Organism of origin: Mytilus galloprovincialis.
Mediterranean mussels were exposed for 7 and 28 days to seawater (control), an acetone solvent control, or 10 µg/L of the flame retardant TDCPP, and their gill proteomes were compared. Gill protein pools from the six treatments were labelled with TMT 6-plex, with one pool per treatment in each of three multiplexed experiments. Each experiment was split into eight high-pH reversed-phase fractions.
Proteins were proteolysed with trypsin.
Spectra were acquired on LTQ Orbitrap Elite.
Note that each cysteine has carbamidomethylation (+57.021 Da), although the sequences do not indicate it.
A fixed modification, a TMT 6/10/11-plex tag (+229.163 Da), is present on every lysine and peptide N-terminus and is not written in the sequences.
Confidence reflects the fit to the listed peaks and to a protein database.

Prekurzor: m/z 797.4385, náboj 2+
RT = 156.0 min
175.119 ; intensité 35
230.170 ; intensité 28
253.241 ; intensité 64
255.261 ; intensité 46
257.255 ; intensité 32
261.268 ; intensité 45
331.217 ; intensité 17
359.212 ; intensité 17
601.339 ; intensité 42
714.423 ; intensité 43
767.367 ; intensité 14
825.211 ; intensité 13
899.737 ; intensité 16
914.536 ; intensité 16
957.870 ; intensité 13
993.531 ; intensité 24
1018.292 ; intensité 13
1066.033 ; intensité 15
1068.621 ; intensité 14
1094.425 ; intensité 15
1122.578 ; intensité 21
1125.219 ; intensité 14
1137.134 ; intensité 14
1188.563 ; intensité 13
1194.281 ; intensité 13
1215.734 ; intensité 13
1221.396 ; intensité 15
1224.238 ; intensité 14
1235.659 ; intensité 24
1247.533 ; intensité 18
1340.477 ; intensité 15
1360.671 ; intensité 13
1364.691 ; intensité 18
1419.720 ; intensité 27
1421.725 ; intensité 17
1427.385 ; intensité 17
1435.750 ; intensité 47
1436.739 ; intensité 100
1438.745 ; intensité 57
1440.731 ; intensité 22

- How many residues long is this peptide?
  The peptide is 11 residues long.

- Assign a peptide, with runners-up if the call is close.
  EIEILSQTFER
Probability: 99%

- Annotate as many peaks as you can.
  175.12	y1
230.17	tag ion
331.22	a1
359.21	b1
601.34	b3
714.42	b4
767.37	y6
914.54	b6
993.53	y8
1122.58	y9
1235.66	y10

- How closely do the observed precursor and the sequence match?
  m/z calculated: 797.4379. Resulting error: +0.7 ppm.

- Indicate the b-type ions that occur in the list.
  b1, b3, b4 and b6.

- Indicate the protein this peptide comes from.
  Dynein regulatory complex subunit 2 (MGAL_10B079140, A0A8B6DBU9), residues 85 to 95.

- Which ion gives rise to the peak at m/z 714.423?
  Ion: b4. m/z: 714.423. Corresponds to the first 4 residues (EIEI), charge 1+.